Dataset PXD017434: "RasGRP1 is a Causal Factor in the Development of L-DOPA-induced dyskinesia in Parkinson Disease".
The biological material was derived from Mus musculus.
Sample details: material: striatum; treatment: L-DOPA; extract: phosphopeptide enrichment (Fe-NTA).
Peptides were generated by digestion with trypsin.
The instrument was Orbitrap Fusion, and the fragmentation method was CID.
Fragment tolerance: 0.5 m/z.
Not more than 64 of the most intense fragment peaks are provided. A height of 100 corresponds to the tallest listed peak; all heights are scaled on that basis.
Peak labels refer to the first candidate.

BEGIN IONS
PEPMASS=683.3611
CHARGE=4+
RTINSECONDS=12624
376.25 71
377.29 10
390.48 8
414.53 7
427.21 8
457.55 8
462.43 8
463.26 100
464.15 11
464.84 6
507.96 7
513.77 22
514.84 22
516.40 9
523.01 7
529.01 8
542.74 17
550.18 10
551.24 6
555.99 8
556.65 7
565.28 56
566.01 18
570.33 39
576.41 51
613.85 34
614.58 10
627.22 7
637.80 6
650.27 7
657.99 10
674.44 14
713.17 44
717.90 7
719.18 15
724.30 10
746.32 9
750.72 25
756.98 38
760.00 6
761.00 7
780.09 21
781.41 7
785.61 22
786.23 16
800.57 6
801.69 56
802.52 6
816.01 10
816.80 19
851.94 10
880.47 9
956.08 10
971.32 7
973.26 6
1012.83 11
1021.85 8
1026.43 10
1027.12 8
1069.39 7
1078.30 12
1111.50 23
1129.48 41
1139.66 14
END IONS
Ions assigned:
y2 463.26
y1 376.25
y12++ 801.69
y3 576.41
b7 1129.48
b8++ 613.85
b7-H2O 1111.50
y5-NH3 785.61
b11++ 816.80
b16++ 1078.30
y2 iso1 464.15
y1 iso1 377.29
y13++ or b12++ 851.94
b14-H2O++ 956.08
y14++ 880.47
b15++ 1021.85
b5 971.32
b10++ 760.00
Likeliest peptide: [TMT6plex]-TWT[Phospho]LC[Carbamidomethyl]GTPEYLAPEIILSK[TMT6plex]
Match confidence: uncertain, 60%
Also possible: [TMT6plex]-TWTLC[Carbamidomethyl]GT[Phospho]PEYLAPEIILSK[TMT6plex], outside chance, 20%; [TMT6plex]-T[Phospho]WTLC[Carbamidomethyl]GTPEYLAPEIILSK[TMT6plex], outside chance, 15%
The fragments leave the site open.
Precursor neutral mass: 2729.415 Da